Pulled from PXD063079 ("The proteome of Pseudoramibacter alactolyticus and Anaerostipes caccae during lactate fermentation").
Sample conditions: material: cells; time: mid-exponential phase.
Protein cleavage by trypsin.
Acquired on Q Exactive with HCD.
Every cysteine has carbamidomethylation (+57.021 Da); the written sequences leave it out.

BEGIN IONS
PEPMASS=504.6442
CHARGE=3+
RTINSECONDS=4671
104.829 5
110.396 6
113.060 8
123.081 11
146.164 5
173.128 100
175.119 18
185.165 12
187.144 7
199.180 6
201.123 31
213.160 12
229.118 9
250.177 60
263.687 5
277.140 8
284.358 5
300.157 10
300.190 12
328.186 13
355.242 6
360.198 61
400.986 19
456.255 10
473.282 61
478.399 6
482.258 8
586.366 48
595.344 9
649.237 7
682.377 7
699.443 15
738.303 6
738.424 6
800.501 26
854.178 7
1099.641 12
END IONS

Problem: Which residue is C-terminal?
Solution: Arginine (R)

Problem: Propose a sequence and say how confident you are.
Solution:
1) SIVIDALTLILGQR (confidence 0.99)

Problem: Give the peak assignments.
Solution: 173.128 a2; 175.119 y1; 185.165 internal-IV-CO; 201.123 b2; 213.160 internal-IV; 229.118 internal-ID; 300.157 internal-IDA; 300.190 b3; 328.186 internal-VID; 360.198 y3; 456.255 y4-NH3; 473.282 y4; 586.366 y5; 699.443 y6; 800.501 y7; 1099.641 y10

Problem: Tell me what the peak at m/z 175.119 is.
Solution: m/z 175.119 is due to y1, that is, the last residue (R), charge 1+.

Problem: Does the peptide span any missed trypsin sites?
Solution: No missed sites.